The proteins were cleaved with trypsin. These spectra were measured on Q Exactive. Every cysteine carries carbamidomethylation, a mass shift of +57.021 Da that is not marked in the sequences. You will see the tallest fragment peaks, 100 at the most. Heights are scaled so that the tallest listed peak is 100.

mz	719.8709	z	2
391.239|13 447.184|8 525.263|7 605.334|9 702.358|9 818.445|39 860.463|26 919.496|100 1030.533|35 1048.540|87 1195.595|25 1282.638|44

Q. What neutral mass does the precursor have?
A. Using (m/z − 1.00728) × 2, the mass is 1437.727 Da.

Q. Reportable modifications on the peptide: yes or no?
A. None to report.

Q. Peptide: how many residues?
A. Residues: 13.

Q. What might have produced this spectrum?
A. GVSFETVNVDLMK, 99%

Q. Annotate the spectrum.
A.
391.239 → y3
605.334 → y5
818.445 → y7
919.496 → y8
1048.540 → y9
1195.595 → y10
1282.638 → y11
1030.533 → y9-H2O